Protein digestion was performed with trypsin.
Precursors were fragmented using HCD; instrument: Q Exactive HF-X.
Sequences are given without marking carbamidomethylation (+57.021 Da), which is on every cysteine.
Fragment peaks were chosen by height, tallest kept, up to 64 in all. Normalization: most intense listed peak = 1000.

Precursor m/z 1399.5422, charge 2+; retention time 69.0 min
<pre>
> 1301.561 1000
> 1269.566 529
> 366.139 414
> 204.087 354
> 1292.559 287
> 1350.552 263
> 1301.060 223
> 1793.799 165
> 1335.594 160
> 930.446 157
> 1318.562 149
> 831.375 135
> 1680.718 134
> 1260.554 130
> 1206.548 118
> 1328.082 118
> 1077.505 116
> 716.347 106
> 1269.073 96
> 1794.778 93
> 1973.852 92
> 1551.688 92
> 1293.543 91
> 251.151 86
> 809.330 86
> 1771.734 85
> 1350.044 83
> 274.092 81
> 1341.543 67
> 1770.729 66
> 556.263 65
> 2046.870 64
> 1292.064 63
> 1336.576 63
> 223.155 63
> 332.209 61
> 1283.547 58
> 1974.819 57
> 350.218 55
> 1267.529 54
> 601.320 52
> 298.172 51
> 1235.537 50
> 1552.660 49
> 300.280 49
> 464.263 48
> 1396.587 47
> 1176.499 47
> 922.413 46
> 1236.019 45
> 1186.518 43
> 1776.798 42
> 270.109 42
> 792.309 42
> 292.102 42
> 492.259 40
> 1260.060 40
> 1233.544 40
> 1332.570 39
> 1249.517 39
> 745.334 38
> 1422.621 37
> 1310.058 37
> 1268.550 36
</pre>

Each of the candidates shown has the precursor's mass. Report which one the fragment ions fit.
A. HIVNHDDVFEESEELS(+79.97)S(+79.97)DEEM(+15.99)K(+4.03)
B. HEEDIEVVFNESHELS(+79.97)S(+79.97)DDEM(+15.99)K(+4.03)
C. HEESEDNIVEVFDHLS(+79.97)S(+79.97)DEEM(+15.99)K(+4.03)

Best fit: A

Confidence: very strong
Ion assignments:
* 298.172 = y2
* 556.263 = y4
* 251.151 = b2
* 350.218 = b3
* 464.263 = b4
* 601.320 = b5
* 716.347 = b6
* 831.375 = b7
* 930.446 = b8
* 1077.505 = b9
* 1206.548 = b10
* 1335.594 = b11
* 1422.621 = b12
* 1551.688 = b13
* 1680.718 = b14
* 1793.799 = b15
* 492.259 = y4-CH4SO
* 332.209 = b3-H2O
* 1318.562 = b11-NH3
* 1776.798 = b15-NH3
* 223.155 = a2
* 1350.552 = precursor-H3PO4(2+)